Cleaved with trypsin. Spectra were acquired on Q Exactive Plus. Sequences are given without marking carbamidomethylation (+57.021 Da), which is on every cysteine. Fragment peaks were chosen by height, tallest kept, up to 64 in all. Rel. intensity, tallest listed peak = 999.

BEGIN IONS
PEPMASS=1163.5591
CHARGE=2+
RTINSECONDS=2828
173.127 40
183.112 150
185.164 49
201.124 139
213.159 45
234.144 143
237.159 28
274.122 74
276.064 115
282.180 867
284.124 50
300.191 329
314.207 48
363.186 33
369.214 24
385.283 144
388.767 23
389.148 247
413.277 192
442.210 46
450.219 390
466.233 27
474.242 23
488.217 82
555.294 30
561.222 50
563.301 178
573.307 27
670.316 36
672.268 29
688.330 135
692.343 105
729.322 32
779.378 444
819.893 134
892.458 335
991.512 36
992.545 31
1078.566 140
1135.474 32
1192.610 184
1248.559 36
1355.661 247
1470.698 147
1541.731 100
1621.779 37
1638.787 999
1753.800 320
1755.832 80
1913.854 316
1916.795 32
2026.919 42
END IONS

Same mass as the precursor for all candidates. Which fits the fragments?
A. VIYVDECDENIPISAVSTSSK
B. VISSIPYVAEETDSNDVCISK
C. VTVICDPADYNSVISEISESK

Option C: VTVICDPADYNSVISEISESK. Matched b and y ion counts: 2 for A, 4 for B and 24 for C.

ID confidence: confident
Peaks accounted for:
mz,ion
173.127,a2
183.112,b2-H2O
185.164,int VI-CO
201.124,b2
213.159,int VI
234.144,y2
274.122,int IC
276.064,int CD
282.180,b3-H2O
284.124,int DPA
300.191,b3
314.207,int TVI
363.186,y3
385.283,a4
389.148,int ICD
413.277,b4
450.219,y4
488.217,int VICD
555.294,b5-H2O
563.301,y5
573.307,b5
670.316,b6-H2O
688.330,b6
692.343,y6
779.378,y7
819.893,y15^2
892.458,y8
991.512,y9
1078.566,y10
1192.610,y11
1248.559,b11
1355.661,y12
1470.698,y13
1541.731,y14
1621.779,y15-NH3
1638.787,y15
1753.800,y16
1913.854,y17
2026.919,y18